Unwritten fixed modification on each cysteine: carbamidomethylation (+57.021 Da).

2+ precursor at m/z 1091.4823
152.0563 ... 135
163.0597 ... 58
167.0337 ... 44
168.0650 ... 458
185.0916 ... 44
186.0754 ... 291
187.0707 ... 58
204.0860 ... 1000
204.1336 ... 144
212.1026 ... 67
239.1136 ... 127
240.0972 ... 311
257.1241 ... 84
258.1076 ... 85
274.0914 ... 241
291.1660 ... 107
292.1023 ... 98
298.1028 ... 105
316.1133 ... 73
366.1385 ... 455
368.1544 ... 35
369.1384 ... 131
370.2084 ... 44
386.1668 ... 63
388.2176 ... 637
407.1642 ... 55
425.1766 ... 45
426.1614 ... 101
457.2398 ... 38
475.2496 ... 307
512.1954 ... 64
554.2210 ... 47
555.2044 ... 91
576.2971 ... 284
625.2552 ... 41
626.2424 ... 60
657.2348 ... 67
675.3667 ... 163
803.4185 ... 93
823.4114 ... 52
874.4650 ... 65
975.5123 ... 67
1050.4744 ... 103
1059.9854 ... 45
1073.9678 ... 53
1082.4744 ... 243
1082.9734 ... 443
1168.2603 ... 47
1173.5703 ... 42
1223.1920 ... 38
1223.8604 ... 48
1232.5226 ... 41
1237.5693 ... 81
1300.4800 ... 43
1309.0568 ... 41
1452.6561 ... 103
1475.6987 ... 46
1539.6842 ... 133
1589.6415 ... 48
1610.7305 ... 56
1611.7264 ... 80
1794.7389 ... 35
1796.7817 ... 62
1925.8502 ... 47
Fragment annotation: 185.0916 (int. SP), 187.0707 (int. EG), 204.1336 (y2), 239.1136 (b2-H2O), 240.0972 (b2-NH3), 257.1241 (b2), 258.1076 (int. QE), 291.1660 (y3), 298.1028 (int. EGE-H2O), 316.1133 (int. EGE), 368.1544 (b3-H2O), 369.1384 (b3-NH3), 370.2084 (y4-H2O), 386.1668 (b3), 388.2176 (y4), 425.1766 (b4-H2O), 426.1614 (b4-NH3), 457.2398 (y5-H2O), 475.2496 (y5), 554.2210 (b5-H2O), 555.2044 (b5-NH3), 576.2971 (y6), 625.2552 (b6-H2O), 626.2424 (b6-NH3), 675.3667 (y7), 803.4185 (y8), 874.4650 (y9), 975.5123 (y10), 1082.4744 (precursor-H2O^2), 1082.9734 (precursor-NH3^2), 1173.5703 (y12-CH4SO), 1237.5693 (y12), 1452.6561 (y14), 1475.6987 (y15-CH4SO), 1539.6842 (y15), 1589.6415 (b15-NH3), 1610.7305 (y16), 1611.7264 (y16 iso1), 1794.7389 (b17), 1796.7817 (y18), 1925.8502 (y19)
Assignment: QQEGEASSQDM[Oxidation]TAQVTSPSGK
Probability correct: 99%
Modified residues: oxidation on M11
Monoisotopic mass: 2180.9492 Da
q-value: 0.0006
Order taken from the database: G4-E5, S8-Q9, D10-M11, G20-K21

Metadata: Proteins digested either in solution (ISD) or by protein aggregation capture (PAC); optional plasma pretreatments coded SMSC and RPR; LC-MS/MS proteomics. For digestion, trypsin was used. Fragmentation mode: HCD.